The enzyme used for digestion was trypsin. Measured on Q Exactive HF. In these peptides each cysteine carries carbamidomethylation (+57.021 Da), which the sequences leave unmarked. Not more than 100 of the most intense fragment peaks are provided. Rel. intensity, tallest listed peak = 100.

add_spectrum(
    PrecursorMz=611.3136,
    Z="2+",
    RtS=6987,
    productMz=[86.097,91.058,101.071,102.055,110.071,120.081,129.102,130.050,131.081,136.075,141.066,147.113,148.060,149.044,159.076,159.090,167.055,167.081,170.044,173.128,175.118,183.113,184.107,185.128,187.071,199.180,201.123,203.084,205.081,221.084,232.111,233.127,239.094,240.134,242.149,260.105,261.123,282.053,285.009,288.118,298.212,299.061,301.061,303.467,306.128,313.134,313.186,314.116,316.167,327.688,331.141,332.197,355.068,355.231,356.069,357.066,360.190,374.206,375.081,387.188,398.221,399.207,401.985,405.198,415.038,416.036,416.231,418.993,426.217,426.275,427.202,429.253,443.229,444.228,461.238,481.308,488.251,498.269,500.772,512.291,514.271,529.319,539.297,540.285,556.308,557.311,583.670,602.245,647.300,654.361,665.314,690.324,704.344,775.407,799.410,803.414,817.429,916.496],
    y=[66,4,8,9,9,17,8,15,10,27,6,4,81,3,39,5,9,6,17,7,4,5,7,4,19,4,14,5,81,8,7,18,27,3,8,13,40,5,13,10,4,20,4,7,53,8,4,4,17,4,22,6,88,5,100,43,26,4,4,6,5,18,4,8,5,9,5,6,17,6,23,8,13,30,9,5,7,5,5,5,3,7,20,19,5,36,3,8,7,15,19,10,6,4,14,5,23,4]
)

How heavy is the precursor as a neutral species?
Subtract 1.00728 from the m/z and multiply the result by 2: 1220.613 Da.

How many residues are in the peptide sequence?
Residues: 11.

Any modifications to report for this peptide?
Modifications to report: none.

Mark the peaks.
205.081: y_2; 148.060: y_1; 86.097: immonium L/I; 306.128: y_3; 261.123: int. PY; 159.076: int. TG; 557.311: b_5; 444.228: b_4; 136.075: immonium Y; 360.190: int. PYV; 817.429: b_7; 427.202: b_4-NH3; 331.141: b_3; 539.297: b_5-H2O; 665.314: y_6; 187.071: y_2-H2O; 540.285: b_5-NH3; 233.127: int. PY-CO; 316.167: int. MAL; 426.217: b_4-H2O; 130.050: y_1-H2O; 654.361: b_6; 201.123: int. VT; 799.410: b_7-H2O; 260.105: b_2; 288.118: y_3-H2O; 131.081: int. TG-CO; 461.238: int. PYVT; 102.055: immonium E; 405.198: y_4; 101.071: a_1; 429.253: int. MALL; 313.134: b_3-H2O; 173.128: int. VT-CO; 529.319: a_5; 232.111: a_2; 647.300: y_6-H2O; 387.188: y_4-H2O; 141.066: int. TG-H2O; 183.113: int. VT-H2O; 203.084: int. MA; 416.231: a_4; 916.496: b_8; 314.116: b_3-NH3; 298.212: int. ALL; 374.206: int. LPY; 185.128: int. AL

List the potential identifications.
QMALLPYVTGE, confident, 99%

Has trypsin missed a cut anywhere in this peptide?
Missed sites: 0.

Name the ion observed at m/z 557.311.
m/z 557.311 is identified as b_5, representing the first 5 residues (QMALL), charge 1+.